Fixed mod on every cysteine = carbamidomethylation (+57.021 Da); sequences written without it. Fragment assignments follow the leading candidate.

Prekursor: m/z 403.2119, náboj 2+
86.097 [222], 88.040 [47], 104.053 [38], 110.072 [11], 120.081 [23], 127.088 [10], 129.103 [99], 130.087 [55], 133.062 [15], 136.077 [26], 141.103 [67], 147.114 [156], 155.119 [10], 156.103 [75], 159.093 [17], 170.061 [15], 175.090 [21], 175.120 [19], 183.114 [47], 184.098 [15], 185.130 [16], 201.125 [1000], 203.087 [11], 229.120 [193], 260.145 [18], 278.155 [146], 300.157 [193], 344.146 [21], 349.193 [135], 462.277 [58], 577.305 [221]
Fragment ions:
m/z 147.114: y1 +K
m/z 278.155: y2 +M
m/z 349.193: y3 +A
m/z 462.277: y4 +I
m/z 577.305: y5 +D
m/z 229.120: b2 +DI
m/z 344.146: b3 +D
m/z 129.103: y1-H2O
m/z 130.087: y1-NH3
m/z 260.145: y2-H2O
m/z 88.040: a1
m/z 201.125: a2
m/z 175.090: internal AM-CO
m/z 185.130: internal IA
m/z 203.087: internal AM
m/z 300.157: internal DIA
m/z 86.097: L/I immonium
m/z 104.053: M immonium
First choice: DIDIAMK (firm)
Monoisotopic mass: 804.4051 Da
Precursor error: +5.1 ppm
Share of listed intensity explained: 88%
Cleavages seen: 5 of 6
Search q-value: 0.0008
From protein: 3-hydroxyacyl-CoA dehydrogenase (3HCD, E9NYX5)
Location: 237-243
Measured neutral mass: 804.409 Da

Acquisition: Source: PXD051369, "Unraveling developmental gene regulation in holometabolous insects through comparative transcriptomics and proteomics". Sampled organism(s): Bombyx mori. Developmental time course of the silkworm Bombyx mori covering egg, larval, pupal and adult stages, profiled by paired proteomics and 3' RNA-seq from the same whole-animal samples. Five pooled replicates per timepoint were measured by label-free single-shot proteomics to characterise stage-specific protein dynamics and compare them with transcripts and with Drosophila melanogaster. Conditions of this sample: material: whole animal; time: egg, freshly laid (white); stage: egg. The peptides result from digestion with trypsin. Instrument: Orbitrap Exploris 480; fragmentation: HCD.